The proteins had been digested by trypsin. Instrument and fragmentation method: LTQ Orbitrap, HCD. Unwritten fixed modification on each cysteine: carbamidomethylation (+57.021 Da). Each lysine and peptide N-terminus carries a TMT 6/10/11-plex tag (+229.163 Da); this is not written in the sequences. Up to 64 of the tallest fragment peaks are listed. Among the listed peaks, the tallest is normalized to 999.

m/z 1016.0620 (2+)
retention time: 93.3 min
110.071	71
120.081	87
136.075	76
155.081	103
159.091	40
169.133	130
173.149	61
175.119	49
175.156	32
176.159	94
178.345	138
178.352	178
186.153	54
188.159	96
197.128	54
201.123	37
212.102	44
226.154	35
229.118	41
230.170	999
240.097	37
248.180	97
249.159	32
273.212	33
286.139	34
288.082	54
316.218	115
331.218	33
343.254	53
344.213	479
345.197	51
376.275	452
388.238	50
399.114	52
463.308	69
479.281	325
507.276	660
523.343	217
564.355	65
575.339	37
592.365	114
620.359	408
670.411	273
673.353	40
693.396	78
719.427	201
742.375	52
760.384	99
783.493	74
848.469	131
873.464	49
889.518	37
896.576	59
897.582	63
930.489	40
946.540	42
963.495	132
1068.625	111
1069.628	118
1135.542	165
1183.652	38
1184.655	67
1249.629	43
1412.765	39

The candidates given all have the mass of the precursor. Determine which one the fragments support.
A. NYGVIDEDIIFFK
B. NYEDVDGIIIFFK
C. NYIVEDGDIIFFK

Option C.

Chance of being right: 99%
Peak identities:
m/z 376.275: y1+ +K
m/z 523.343: y2+ +F
m/z 670.411: y3+ +F
m/z 783.493: y4+ +I
m/z 896.576: y5+ +I
m/z 1068.625: y7+ +GD
m/z 1183.652: y8+ +D
m/z 344.213: b1+ +N
m/z 507.276: b2+ +Y
m/z 620.359: b3+ +I
m/z 719.427: b4+ +V
m/z 848.469: b5+ +E
m/z 963.495: b6+ +D
m/z 1135.542: b8+ +GD
m/z 316.218: a1+
m/z 479.281: a2+
m/z 592.365: a3+
m/z 201.123: internal-VE-CO
m/z 229.118: internal-VE
m/z 286.139: internal-GDI
m/z 288.082: internal-DGD
m/z 120.081: immonium F
m/z 136.075: immonium Y
m/z 230.170: cleaved tag
m/z 897.582: y5+ iso1
m/z 1069.628: y7+ iso1